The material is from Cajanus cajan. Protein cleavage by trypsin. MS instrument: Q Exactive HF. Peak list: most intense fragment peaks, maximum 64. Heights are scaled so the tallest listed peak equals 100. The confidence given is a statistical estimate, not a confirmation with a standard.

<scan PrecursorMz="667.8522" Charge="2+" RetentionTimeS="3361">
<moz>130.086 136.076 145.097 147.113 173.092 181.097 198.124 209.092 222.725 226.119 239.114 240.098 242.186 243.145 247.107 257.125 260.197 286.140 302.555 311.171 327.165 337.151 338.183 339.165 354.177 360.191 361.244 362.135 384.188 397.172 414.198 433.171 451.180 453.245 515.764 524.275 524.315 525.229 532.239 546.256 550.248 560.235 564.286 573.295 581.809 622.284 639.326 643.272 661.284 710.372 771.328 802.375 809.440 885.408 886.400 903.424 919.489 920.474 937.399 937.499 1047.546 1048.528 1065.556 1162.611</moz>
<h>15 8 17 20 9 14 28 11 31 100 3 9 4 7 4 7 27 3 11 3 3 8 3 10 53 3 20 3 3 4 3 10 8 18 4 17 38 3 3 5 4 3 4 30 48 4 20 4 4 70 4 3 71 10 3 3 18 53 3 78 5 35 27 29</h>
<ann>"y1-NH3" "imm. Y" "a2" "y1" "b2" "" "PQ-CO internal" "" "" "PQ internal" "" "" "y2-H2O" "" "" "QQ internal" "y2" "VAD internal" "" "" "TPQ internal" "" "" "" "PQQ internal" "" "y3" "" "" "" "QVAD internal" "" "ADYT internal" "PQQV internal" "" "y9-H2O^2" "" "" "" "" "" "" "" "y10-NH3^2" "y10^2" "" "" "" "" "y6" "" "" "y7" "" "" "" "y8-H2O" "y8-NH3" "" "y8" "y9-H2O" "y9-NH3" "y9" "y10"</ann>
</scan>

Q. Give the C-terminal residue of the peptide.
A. Lysine [K].

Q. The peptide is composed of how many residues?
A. A total of 12 residues.

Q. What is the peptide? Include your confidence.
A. ATPQQVADYTLK, probability 99%

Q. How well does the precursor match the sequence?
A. Using the theoretical m/z of 667.8512, one obtains an error of +1.5 ppm.

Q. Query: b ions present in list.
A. b2.

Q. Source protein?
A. Fructose-bisphosphate aldolase (KK1_019547, A0A151TD22), residues 281 to 292.